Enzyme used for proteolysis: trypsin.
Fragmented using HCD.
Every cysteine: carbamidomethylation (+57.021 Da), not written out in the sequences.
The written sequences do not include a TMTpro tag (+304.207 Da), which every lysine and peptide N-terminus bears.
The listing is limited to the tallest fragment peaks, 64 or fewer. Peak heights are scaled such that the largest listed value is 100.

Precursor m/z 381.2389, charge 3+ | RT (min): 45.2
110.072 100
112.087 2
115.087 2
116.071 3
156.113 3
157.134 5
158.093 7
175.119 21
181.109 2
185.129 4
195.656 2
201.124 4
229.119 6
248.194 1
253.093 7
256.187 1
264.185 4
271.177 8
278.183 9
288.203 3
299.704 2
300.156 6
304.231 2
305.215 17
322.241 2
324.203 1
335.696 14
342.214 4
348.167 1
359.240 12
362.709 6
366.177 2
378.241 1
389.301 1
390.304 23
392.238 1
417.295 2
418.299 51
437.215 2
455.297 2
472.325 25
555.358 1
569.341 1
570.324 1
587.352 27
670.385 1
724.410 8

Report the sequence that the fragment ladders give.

Precursor m/z = 381.2389, charge = 3+, neutral mass = 1140.695 Da.

Beginning at water plus a proton (19.018), read the y ions from the C-terminus:
y1 175.119: +156.101 = R
y2 288.203: +113.084 = L/I
y3 359.240: +71.037 = A
y4 472.325: +113.085 = L/I
y5 587.352: +115.027 = D
y6 724.410: +137.058 = H
Subtracting the last y ion from MH+: 417.29 = L/I with the terminal +304.21

The b series goes from the N-terminus, and its starting value is a proton (1.007):
b1 418.299: +417.292 = L/I with the terminal +304.21
b2 555.358: +137.059 = H
b3 670.385: +115.027 = D

IHDLALR, calculated mass 1140.694 Da, is the peptide that was matched. The mass differences alone cannot distinguish L from I.

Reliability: very strong
Fragment ions:
H immonium: 110.072
R-NH3 immonium: 112.087
int(LA-CO): 157.134
y1-NH3: 158.093
y1: 175.119
int(LA): 185.129
int(DL-CO): 201.124
int(DL): 229.119
int(HD): 253.093
y2-NH3: 271.177
b2(2+): 278.183
y2: 288.203
int(DLA): 300.156
whole tag: 305.215
b3(2+): 335.696
y3-NH3: 342.214
y3: 359.240
y6(2+): 362.709
int(HDL): 366.177
a1: 390.304
b4(2+): 392.238
b1: 418.299
int(HDLA): 437.215
y4-NH3: 455.297
y4: 472.325
b2: 555.358
y5-H2O: 569.341
y5-NH3: 570.324
y5: 587.352
b3: 670.385
y6: 724.410